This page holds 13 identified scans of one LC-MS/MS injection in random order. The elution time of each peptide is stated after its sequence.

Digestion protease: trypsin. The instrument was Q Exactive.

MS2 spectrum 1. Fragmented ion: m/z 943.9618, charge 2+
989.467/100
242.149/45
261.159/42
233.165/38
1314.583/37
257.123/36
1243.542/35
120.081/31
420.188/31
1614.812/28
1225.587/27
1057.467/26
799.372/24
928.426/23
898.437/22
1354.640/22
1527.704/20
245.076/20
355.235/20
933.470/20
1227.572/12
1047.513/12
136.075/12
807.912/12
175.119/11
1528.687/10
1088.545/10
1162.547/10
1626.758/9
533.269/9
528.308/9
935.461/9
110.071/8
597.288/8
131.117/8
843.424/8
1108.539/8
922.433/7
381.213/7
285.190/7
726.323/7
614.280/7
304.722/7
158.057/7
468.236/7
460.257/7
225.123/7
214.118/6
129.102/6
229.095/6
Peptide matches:
1. IFVGGVAWETTEESFSK, high, 99%
Marked peaks: 381.213 is y_3; 597.288 is y_5; 726.323 is y_6; 928.426 is y_8; 1057.467 is y_9; 1243.542 is y_10; 1314.583 is y_11; 1527.704 is y_14; 1626.758 is y_15; 261.159 is b_2; 129.102 is y_1-18; 233.165 is a_2; 214.118 is int. VGG; 120.081 is immonium F
Recorded at 159.3 min

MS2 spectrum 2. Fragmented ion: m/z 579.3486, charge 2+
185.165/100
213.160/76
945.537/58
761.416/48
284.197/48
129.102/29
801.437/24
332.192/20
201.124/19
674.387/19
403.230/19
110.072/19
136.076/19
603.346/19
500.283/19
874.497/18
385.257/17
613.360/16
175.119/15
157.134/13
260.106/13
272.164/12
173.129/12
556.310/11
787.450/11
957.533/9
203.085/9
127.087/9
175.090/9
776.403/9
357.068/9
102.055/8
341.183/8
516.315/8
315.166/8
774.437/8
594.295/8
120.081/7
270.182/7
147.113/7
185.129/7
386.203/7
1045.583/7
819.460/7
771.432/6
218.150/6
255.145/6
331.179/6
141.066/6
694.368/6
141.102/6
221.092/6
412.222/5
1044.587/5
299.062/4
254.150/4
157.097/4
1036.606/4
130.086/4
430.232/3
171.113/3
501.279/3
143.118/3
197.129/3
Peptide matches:
1. IVALSASLANAK, high, 99%
Marked peaks: 147.113 is y_1; 218.150 is y_2; 332.192 is y_3; 403.230 is y_4; 516.315 is y_5; 603.346 is y_6; 674.387 is y_7; 761.416 is y_8; 874.497 is y_9; 945.537 is y_10; 213.160 is b_2; 284.197 is b_3; 129.102 is y_1-18; 130.086 is y_1-17; 201.124 is y_2-17; 315.166 is y_3-17; 386.203 is y_4-17; 185.165 is a_2; 143.118 is int. VA-28; 157.134 is int. AL-28; 171.113 is int. VA; 185.129 is int. AL
Recorded at 87.0 min

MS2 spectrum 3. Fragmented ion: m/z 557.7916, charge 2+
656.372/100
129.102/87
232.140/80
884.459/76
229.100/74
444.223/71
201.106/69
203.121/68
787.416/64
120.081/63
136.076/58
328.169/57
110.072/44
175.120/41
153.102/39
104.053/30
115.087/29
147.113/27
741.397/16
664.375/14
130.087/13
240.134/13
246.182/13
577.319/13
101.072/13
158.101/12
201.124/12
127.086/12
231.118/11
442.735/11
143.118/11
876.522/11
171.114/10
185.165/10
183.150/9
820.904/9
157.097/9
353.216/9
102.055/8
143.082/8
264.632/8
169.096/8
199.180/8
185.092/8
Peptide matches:
1. MVPMVLPDGR, high, 99%
Marked peaks: 175.120 is y_1; 232.140 is y_2; 444.223 is y_4; 656.372 is y_6; 787.416 is y_7; 884.459 is y_8; 442.735 is y_8(2+); 231.118 is b_2; 328.169 is b_3; 203.121 is a_2; 201.106 is int. PM-28; 229.100 is int. PM; 104.053 is immonium M
Recorded at 101.9 min

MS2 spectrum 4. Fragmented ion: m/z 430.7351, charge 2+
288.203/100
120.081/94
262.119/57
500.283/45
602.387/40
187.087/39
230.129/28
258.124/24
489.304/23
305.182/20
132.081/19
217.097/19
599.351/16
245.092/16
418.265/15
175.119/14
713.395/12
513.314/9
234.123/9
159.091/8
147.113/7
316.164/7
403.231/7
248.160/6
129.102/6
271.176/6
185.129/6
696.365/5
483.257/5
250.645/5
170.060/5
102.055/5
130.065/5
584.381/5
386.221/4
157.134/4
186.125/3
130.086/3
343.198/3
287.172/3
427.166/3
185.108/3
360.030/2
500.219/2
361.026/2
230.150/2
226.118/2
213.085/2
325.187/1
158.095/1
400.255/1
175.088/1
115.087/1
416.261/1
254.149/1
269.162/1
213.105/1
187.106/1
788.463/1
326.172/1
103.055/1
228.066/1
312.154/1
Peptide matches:
1. FNVPDLR, high, 98%
Marked peaks: 175.119 is y_1; 288.203 is y_2; 403.231 is y_3; 500.283 is y_4; 250.645 is y_4(2+); 599.351 is y_5; 713.395 is y_6; 262.119 is b_2; 158.095 is y_1-17; 271.176 is y_2-17; 483.257 is y_4-17; 696.365 is y_6-17; 245.092 is b_2-17; 234.123 is a_2; 213.085 is int. PD; 312.154 is int. VPD; 326.172 is int. PDL; 120.081 is immonium F
Apparently also in the isolation window: AWLALGTK, charge 2, m/z 430.26; its peaks: 147.113 is y_1; 248.160 is y_2; 258.124 is b_2; 305.182 is y_3; 418.265 is y_4; 489.304 is y_5; 602.387 is y_6; 788.463 is y_7
Recorded at 95.9 min

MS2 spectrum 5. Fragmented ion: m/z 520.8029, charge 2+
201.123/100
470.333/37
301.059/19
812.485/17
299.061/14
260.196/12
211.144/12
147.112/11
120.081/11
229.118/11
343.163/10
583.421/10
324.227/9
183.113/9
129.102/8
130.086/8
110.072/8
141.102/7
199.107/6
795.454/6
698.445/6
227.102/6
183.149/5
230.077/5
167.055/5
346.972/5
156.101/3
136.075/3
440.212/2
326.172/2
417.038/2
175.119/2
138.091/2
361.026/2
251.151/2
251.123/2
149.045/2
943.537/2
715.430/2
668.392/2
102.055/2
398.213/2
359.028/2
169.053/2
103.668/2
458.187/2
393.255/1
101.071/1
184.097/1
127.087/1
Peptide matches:
1. DLNDLPLLK, high, 99%
Marked peaks: 147.112 is y_1; 260.196 is y_2; 470.333 is y_4; 583.421 is y_5; 698.445 is y_6; 812.485 is y_7; 229.118 is b_2; 343.163 is b_3; 458.187 is b_4; 129.102 is y_1-18; 130.086 is y_1-17; 795.454 is y_7-17; 201.123 is a_2; 183.149 is int. LP-28; 211.144 is int. LP; 230.077 is int. ND; 324.227 is int. LPL; 326.172 is int. DLP; 440.212 is int. NDLP
Recorded at 133.4 min

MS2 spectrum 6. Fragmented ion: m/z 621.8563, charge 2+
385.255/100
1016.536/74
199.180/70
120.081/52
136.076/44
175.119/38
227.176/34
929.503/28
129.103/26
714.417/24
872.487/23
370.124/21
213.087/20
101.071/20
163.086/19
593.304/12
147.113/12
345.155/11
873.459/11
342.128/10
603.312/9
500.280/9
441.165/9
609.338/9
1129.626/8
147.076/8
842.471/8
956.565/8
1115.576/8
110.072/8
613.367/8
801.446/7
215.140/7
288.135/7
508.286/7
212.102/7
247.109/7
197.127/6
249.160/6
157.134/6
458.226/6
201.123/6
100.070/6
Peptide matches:
1. ILSSQTIDPLR, high, 99%
Marked peaks: 175.119 is y_1; 385.255 is y_3; 500.280 is y_4; 613.367 is y_5; 714.417 is y_6; 842.471 is y_7; 929.503 is y_8; 1016.536 is y_9; 1129.626 is y_10; 227.176 is b_2; 199.180 is a_2; 197.127 is int. TI-18; 201.123 is int. LS; 213.087 is int. DP; 215.140 is int. TI; 458.226 is int. QTID; 101.071 is immonium Q
Recorded at 98.7 min

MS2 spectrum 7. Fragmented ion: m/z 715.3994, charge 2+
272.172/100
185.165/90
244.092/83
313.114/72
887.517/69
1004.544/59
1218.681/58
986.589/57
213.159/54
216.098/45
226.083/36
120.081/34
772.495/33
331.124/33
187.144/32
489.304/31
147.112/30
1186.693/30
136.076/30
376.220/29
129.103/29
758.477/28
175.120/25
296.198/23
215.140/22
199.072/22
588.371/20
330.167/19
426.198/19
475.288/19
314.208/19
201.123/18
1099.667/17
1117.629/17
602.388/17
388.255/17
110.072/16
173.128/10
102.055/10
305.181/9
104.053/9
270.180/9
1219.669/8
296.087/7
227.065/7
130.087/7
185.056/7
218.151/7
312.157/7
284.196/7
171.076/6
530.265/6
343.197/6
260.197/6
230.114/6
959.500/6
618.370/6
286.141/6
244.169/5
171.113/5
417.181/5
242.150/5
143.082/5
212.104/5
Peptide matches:
1. NESLVDGLLTGALK, high, 99%
Marked peaks: 147.112 is y_1; 260.197 is y_2; 388.255 is y_4; 489.304 is y_5; 602.388 is y_6; 772.495 is y_8; 887.517 is y_9; 986.589 is y_10; 1099.667 is y_11; 1186.693 is y_12; 244.092 is b_2; 331.124 is b_3; 129.103 is y_1-18; 130.087 is y_1-17; 314.208 is y_3-17; 226.083 is b_2-18; 227.065 is b_2-17; 313.114 is b_3-18; 426.198 is b_4-18; 216.098 is a_2; 171.113 is int. GL; 173.128 is int. SL-28; 187.144 is int. LT-28; 201.123 is int. SL; 212.104 is int. TGA-18; 215.140 is int. LT; 230.114 is int. TGA; 242.150 is int. GAL; 284.196 is int. GLL; 286.141 is int. DGL; 312.157 is int. ESL-18; 330.167 is int. ESL; 343.197 is int. LTGA; 102.055 is immonium E
Apparently also in the isolation window: VITLDMGLLVAGTK, charge 2, m/z 715.92; its peaks: 213.159 is b_2; 305.181 is y_3; 376.220 is y_4; 475.288 is y_5; 588.371 is y_6; 758.477 is y_8; 1004.544 is y_10; 1117.629 is y_11; 1218.681 is y_12
Recorded at 169.2 min

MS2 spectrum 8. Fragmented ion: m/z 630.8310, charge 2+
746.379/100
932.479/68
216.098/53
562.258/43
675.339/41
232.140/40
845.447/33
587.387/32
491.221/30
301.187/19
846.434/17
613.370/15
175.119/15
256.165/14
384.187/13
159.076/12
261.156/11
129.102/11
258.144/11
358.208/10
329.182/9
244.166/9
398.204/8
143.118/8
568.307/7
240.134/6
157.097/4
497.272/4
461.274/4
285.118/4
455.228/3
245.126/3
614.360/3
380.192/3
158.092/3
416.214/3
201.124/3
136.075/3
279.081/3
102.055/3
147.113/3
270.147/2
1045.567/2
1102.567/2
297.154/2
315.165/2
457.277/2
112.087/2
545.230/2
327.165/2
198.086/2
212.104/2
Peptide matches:
1. TGGLSVALAGSDGR, high, 99%
Marked peaks: 175.119 is y_1; 232.140 is y_2; 491.221 is y_5; 562.258 is y_6; 675.339 is y_7; 746.379 is y_8; 845.447 is y_9; 932.479 is y_10; 1045.567 is y_11; 159.076 is b_2; 216.098 is b_3; 329.182 is b_4; 416.214 is b_5; 158.092 is y_1-17; 545.230 is y_6-17; 198.086 is b_3-18; 398.204 is b_5-18; 497.272 is b_6-18; 568.307 is b_7-18; 301.187 is a_4; 201.124 is int. LS; 240.134 is int. GLS-18; 256.165 is int. ALA; 258.144 is int. GLS; 315.165 is int. GGLS; 112.087 is immonium R-17
Recorded at 76.2 min

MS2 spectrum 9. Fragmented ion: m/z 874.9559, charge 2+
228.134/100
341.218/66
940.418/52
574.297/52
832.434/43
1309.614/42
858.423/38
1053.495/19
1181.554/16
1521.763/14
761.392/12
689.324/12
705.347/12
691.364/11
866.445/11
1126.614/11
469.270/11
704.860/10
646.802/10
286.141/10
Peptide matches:
1. VQIVQQINHDGEVNR, high, 99%
Marked peaks: 574.297 is y_5; 689.324 is y_6; 940.418 is y_8; 1053.495 is y_9; 1181.554 is y_10; 1309.614 is y_11; 704.860 is y_12(2+); 1521.763 is y_13; 761.392 is y_13(2+); 228.134 is b_2; 341.218 is b_3; 646.802 is y_11-17(2+); 866.445 is precursor-17(2+); 286.141 is int. GEV
Recorded at 64.5 min

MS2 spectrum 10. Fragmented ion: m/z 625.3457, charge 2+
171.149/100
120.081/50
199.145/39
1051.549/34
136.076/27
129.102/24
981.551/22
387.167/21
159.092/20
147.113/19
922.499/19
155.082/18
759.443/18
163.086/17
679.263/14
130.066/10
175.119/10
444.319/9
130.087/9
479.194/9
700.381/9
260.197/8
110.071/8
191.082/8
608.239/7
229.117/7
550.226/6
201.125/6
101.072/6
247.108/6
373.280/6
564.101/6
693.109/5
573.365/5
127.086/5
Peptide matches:
1. VVEYWEAILK, high, 99%
Marked peaks: 147.113 is y_1; 260.197 is y_2; 373.280 is y_3; 444.319 is y_4; 573.365 is y_5; 759.443 is y_6; 922.499 is y_7; 1051.549 is y_8; 199.145 is b_2; 129.102 is y_1-18; 130.087 is y_1-17; 171.149 is a_2; 201.125 is int. VE-28; 229.117 is int. VE; 387.167 is int. WEA; 479.194 is int. EYW; 608.239 is int. EYWE; 136.076 is immonium Y; 159.092 is immonium W
Recorded at 157.8 min

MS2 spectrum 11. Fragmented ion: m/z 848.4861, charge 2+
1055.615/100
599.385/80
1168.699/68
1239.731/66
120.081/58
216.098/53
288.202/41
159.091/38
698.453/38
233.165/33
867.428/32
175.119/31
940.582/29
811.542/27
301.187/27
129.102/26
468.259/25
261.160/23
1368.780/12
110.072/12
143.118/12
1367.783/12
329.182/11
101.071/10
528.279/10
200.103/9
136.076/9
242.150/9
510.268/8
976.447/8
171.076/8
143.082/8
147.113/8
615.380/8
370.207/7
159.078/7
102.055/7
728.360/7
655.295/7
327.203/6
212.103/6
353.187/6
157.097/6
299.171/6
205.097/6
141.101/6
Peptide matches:
1. SAGLQAIDEIVPTLLR, high, 99%
Marked peaks: 175.119 is y_1; 288.202 is y_2; 599.385 is y_5; 698.453 is y_6; 811.542 is y_7; 940.582 is y_8; 1055.615 is y_9; 1168.699 is y_10; 1239.731 is y_11; 1367.783 is y_12; 159.078 is b_2; 216.098 is b_3; 329.182 is b_4; 528.279 is b_6; 510.268 is b_6-18; 867.428 is b_9-18; 301.187 is a_4; 200.103 is int. QA; 242.150 is int. LQ; 299.171 is int. GLQ; 370.207 is int. AGLQ; 101.071 is immonium Q; 102.055 is immonium E; 1368.780 is y_12 13C
Recorded at 202.5 min

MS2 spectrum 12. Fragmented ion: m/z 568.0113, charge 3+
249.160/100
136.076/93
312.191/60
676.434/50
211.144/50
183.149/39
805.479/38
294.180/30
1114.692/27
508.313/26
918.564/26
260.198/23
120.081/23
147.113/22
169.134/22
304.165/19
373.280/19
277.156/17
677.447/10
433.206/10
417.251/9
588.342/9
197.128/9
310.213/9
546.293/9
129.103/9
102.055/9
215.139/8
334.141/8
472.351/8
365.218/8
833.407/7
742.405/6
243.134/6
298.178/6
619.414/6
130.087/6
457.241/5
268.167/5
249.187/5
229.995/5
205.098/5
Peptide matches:
1. YIPLSPILEGFVILK, high, 99%
Marked peaks: 147.113 is y_1; 260.198 is y_2; 373.280 is y_3; 472.351 is y_4; 619.414 is y_5; 310.213 is y_5(2+); 676.434 is y_6; 805.479 is y_7; 918.564 is y_8; 277.156 is b_2; 129.103 is y_1-18; 130.087 is y_1-17; 249.160 is a_2; 183.149 is int. IP-28; 205.098 is int. GF; 211.144 is int. IP; 215.139 is int. LE-28; 243.134 is int. LE; 298.178 is int. PLS; 304.165 is int. GFV; 334.141 is int. EGF; 417.251 is int. GFVI; 433.206 is int. EGFV; 508.313 is int. PLSPI; 102.055 is immonium E; 120.081 is immonium F; 136.076 is immonium Y
Recorded at 225.7 min

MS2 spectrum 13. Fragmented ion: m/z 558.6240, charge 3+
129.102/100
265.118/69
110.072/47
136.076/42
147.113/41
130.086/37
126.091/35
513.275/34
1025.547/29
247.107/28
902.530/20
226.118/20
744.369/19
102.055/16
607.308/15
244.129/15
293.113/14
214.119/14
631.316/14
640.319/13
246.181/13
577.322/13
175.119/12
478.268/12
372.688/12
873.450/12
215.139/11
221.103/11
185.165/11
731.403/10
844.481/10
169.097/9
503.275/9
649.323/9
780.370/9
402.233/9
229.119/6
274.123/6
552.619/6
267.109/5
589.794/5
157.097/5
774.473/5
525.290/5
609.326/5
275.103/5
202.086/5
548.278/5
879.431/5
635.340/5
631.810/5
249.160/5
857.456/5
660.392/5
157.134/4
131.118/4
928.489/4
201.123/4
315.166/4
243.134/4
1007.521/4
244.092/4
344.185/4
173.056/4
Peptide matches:
1. EYLDKPALHETMVK, high, 99%
Marked peaks: 147.113 is y_1; 246.181 is y_2; 478.268 is y_4; 607.308 is y_5; 744.369 is y_6; 372.688 is y_6(2+); 857.456 is y_7; 928.489 is y_8; 1025.547 is y_9; 513.275 is y_9(2+); 577.322 is y_10(2+); 293.113 is b_2; 649.323 is b_5; 129.102 is y_1-18; 130.086 is y_1-17; 275.103 is b_2-18; 589.794 is b_10-18(2+); 640.319 is b_11-18(2+); 102.055 is a_1; 265.118 is a_2; 552.619 is precursor-18(3+); 169.097 is int. PA; 201.123 is int. LD-28; 229.119 is int. LD; 244.129 is int. DK; 267.109 is int. HE; 548.278 is int. PALHE; 110.072 is immonium H; 136.076 is immonium Y
Recorded at 70.8 min